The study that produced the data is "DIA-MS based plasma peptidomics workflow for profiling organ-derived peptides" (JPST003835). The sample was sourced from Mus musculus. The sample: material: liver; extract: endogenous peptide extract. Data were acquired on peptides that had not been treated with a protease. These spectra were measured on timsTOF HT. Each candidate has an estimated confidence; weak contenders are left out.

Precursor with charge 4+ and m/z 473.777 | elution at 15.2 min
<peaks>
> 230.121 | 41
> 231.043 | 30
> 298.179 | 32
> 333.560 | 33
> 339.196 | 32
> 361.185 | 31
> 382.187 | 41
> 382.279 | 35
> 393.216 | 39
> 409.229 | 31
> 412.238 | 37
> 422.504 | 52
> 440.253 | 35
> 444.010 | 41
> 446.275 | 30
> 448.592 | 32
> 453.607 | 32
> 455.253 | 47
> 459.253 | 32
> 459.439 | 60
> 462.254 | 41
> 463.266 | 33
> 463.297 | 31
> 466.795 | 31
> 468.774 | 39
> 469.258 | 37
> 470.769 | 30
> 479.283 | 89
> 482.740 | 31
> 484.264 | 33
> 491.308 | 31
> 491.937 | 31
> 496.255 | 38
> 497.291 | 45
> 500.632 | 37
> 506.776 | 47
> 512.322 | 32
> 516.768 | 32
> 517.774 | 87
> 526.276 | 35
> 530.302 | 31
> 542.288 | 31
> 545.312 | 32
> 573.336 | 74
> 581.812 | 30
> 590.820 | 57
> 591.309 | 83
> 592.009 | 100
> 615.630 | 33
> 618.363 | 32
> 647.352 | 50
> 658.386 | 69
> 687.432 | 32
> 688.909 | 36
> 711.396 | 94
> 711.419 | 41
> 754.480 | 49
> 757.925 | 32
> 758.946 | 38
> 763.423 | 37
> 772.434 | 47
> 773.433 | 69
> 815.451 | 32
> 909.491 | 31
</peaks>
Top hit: TQLKKLAEAHNERLLQ - 0.90
Molecular formula: C82H142N26O25
Matched intensity: 16%
Backbone bonds with an ion: 5 of 15
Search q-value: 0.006
Taxon: Mus musculus
Observed mass: 1891.079 Da
Order not fixed by the main ion series: T1-K4, L6-A9, E12-Q16
Assignments:
ion	m/z
b11+++	412.238
y7++	455.253
y4-NH3	512.322
y10-H2O++	581.812
y11++	647.352
y5	658.386
y12++	711.396
y6	772.434
y7	909.491